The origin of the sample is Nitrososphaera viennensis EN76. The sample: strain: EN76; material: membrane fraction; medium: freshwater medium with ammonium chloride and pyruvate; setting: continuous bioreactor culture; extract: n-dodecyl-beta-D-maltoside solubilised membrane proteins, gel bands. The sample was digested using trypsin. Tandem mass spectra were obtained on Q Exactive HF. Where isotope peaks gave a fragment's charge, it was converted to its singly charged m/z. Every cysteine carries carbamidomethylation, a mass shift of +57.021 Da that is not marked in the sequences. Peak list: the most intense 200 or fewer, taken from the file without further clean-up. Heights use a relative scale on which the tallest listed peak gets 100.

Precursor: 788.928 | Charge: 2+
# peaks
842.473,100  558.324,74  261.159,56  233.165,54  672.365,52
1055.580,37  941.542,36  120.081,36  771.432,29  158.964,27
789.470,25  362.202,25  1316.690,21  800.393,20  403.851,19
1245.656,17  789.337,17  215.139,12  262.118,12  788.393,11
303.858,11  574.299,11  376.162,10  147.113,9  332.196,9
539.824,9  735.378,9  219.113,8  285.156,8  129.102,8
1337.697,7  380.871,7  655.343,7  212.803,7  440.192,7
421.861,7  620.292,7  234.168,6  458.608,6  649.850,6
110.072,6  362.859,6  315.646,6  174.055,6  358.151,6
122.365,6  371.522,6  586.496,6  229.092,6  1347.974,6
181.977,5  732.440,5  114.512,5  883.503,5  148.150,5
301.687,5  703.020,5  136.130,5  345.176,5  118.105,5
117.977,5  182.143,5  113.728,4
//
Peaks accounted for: y1 = 147.11, y3 = 362.20, y5 = 558.32, y6 = 672.37, y7 = 771.43, y8 = 842.47, y9 = 941.54, y10 = 1055.58, y11 = 1245.66, b2 = 261.16, b3 = 332.20, b6 = 735.38, b12 = 1316.69, y1-H2O = 129.10, y3-NH3 = 345.18, y6-NH3 = 655.34, y12-H2O²⁺ = 649.85, a2 = 233.17, FA internal = 219.11, AW[Trp->Kynurenin] internal = 262.12, NVA internal = 285.16, AW[Trp->Kynurenin]N internal = 376.16, Imm-F = 120.08, a2 iso1 = 234.17
Putative peptide: LFAW[Trp->Kynurenin]NVAVNPVTNK - good, 90%
Formula: C73H113N19O20; Intensity explained: 66%; Source protein: 40-residue YVTN family beta-propeller repeat protein (NVIE_012200, A0A060HIV7); Residues: 328-341; Protein's organism: Nitrososphaera viennensis; Precursor neutral mass: 1575.841 Da; Stretches of unproven order: L1-F2, P10-V11